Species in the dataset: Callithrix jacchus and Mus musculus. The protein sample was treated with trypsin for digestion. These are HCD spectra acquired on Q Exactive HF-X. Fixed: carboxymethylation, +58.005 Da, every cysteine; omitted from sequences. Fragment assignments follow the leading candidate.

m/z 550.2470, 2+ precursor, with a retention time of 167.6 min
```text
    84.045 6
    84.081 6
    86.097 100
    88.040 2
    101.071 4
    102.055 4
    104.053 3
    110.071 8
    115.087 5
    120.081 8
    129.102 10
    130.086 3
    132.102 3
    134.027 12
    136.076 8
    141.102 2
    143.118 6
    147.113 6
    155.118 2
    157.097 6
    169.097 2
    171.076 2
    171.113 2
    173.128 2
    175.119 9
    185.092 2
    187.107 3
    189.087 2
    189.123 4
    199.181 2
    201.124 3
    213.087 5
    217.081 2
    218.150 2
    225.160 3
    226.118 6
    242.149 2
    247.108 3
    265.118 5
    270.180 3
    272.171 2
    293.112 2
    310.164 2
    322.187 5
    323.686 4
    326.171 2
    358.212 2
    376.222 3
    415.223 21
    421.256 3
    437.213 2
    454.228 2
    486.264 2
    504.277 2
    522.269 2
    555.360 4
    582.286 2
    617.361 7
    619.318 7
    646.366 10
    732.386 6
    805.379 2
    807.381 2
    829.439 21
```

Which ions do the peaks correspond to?
y1 +R (175.119), y2 +F (322.187), y3 +V (421.256), y5 +PQ (646.366), y5^2+ (323.686), y6 +C (807.381), b2 +EY (293.112), a1 (102.055), a2 (265.118), immonium E-H2O (84.045), immonium Q (101.071), immonium F (120.081), immonium Y (136.076)

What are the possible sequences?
{"EYCPQVFR": "95%"}
Likely co-fragmented peptide: VGIPDLQQTK (2+), giving y1 (147.113), b2 (157.097), b3 (270.180), y3 (376.222), y4 (504.277), y5 (617.361), y6 (732.386), y7 (829.439)